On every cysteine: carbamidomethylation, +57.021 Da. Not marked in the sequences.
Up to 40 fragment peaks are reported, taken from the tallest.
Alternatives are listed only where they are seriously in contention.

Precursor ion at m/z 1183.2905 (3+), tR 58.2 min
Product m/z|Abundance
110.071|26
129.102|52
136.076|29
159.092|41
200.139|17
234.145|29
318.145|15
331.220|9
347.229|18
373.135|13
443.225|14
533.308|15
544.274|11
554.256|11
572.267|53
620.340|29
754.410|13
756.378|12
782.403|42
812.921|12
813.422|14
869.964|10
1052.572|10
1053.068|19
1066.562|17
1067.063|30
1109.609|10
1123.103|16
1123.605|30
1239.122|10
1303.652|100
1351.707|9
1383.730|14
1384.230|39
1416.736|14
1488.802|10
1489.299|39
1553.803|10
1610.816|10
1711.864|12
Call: AKGGEEPLPEGLFWLLVTGHIPTEEQVSWLSK
Probability correct: 90%
Lower-ranked matches: -
Error: +2.8 ppm; Share of listed intensity explained: 82%; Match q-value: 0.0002; Source protein: Citrate synthase, mitochondrial (CS, O75390); Precursor neutral mass: 3546.850 Da
Assigned peaks:
110.071,imm. H
129.102,y1-H2O
159.092,imm. W
200.139,b2
234.145,y2
347.229,y3
373.135,internal-GGEE
443.225,b5
533.308,y4
544.274,y9-H2O²⁺
554.256,b6-H2O
572.267,b6
620.340,y5
754.410,a8
756.378,b14²⁺
782.403,b8
812.921,b15²⁺
813.422,b15²⁺ 13C
1066.562,b20²⁺
1067.063,b20²⁺ 13C
1123.103,b21²⁺
1123.605,b21²⁺ 13C
1303.652,y11
1383.730,y24²⁺
1384.230,y24²⁺ 13C
1416.736,y12
1488.802,y26²⁺
1553.803,y13
1610.816,y14
1711.864,y15

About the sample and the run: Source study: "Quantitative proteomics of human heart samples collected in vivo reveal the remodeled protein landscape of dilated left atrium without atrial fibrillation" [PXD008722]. In terms of species, the sample is from Homo sapiens. Proteins were subjected to digestion with trypsin. Instrument: Q Exactive (fragmentation by HCD).